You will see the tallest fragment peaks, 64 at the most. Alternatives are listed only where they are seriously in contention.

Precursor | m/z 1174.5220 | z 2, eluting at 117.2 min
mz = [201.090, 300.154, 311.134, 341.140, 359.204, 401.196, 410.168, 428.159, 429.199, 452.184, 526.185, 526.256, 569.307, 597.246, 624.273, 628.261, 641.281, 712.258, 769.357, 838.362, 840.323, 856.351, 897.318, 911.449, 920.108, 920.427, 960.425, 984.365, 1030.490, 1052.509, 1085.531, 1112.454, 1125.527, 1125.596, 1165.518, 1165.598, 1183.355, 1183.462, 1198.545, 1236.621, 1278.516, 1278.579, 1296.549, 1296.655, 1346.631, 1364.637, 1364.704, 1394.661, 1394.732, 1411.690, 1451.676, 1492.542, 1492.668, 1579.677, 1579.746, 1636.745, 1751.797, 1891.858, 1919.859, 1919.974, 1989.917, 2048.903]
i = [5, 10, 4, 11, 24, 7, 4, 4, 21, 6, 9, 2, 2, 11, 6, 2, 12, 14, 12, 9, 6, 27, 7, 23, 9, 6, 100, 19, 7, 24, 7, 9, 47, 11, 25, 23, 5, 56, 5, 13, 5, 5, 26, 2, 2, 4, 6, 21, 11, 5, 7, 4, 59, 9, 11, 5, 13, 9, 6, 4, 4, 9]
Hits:
#1 AEVEPDQSPVIAQSGGADAS[+79.9663]PSR (99%)
Modifications: phosphorylation on S20
Error: -1.5 ppm
Share of listed intensity explained: 68%
Backbone bonds with an ion: 15 of 22
Order not fixed by the main ion series: A1-E2, Q7-S8, P9-V10, G16-A17, A19-S20, P21-R23
Annotation: [(201.090, "b2"), (300.154, "b3"), (359.204, "y3"), (429.199, "b4"), (526.256, "b5"), (597.246, "y5"), (641.281, "b6"), (712.258, "y6"), (838.362, "b8-H2O"), (840.323, "y8"), (911.449, "y19-H3PO4++"), (960.425, "y19++"), (984.365, "y10"), (1052.509, "b10"), (1112.454, "y11"), (1125.527, "precursor-H3PO4++"), (1165.518, "precursor-H2O++"), (1183.462, "y12"), (1236.621, "b12"), (1296.549, "y13"), (1451.676, "b14"), (1492.668, "y15"), (1751.797, "b18"), (1891.858, "b20-H3PO4"), (1919.859, "y19"), (2048.903, "y20")]

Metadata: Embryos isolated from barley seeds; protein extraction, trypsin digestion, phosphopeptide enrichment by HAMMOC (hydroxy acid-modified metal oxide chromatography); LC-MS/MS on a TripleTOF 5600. Experimental condition: organism: Hordeum vulgare; material: seed embryo; extract: phosphopeptide enrichment (HAMMOC). Peptides were produced with trypsin as the protease. The data come from TripleTOF 5600.